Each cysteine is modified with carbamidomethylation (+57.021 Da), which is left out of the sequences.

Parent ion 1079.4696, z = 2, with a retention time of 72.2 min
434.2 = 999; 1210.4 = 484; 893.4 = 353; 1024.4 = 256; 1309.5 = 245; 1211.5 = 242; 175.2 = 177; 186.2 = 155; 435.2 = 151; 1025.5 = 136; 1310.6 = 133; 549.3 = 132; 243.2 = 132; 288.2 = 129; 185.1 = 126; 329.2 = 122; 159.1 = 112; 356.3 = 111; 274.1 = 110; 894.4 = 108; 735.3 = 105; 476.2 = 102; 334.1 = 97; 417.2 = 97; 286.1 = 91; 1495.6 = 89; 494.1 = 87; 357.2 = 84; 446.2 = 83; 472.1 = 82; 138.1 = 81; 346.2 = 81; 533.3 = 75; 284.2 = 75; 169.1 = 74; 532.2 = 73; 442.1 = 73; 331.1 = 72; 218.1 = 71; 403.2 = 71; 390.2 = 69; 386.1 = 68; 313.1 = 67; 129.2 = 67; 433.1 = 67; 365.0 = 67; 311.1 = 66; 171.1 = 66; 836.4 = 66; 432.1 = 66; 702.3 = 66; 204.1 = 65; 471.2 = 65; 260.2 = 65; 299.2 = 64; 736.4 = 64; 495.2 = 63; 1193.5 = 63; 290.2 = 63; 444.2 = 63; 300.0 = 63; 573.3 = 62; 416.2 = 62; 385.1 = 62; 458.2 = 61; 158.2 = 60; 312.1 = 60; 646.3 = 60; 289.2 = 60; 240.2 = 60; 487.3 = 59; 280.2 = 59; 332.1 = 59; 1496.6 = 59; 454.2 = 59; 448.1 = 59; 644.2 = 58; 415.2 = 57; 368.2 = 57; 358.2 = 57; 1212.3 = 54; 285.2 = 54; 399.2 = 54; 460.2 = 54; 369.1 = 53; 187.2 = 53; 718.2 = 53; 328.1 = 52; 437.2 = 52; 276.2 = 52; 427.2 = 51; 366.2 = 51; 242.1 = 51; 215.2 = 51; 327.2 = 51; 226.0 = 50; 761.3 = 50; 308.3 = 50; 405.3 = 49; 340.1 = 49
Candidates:
1. LGQGCFGEVWMGTWN(+0.98)GTTR - probable
Molecular formula: C94H136N26O29S2
Monoisotopic mass: 2156.9408 Da
Intensity explained: 49%
Neutral mass: 2156.925 Da
Order not shown by the fragments: L1-G2, C5-F6, G7-E8, G16-T17
Assigned peaks: 158.2 (y(1)-NH3) | 159.1 (imm W) | 171.1 (b(2)) | 175.2 (y(1)) | 276.2 (y(2)) | 299.2 (b(3)) | 328.1 (a(4)) | 356.3 (b(4)) | 416.2 (y(4)-H2O) | 417.2 (y(4)-NH3) | 434.2 (y(4)) | 435.2 (y(4) isotope) | 532.2 (y(5)-NH3) | 549.3 (y(5)) | 702.3 (b(7)-H2O) | 718.2 (y(6)-NH3) | 735.3 (y(6)) | 736.4 (y(6) isotope) | 836.4 (y(7)) | 893.4 (y(8)) | 894.4 (y(8) isotope) | 1024.4 (y(9)) | 1025.5 (y(9) isotope) | 1193.5 (y(10)-NH3) | 1210.4 (y(10)) | 1211.5 (y(10) isotope) | 1309.5 (y(11)) | 1310.6 (y(11) isotope) | 1495.6 (y(13)) | 1496.6 (y(13) isotope)

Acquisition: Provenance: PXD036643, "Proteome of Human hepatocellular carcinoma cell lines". The sample under study is from Homo sapiens. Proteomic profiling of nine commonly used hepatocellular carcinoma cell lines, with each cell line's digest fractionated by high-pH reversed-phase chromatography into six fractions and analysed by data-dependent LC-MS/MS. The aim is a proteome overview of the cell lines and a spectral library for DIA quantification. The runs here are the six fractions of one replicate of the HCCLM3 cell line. Conditions of this sample: run type: fraction series; strain: HCCLM3; material: cultured cells; health: hepatocellular carcinoma; medium: DMEM with 10% fetal bovine serum; extract: whole-cell lysate tryptic peptides, high-pH reversed-phase fractionated; fraction: 6. The protein sample was treated with trypsin for digestion. How were the spectra acquired? On Q Exactive HF, using HCD. Fragment tolerance: 0.5 m/z.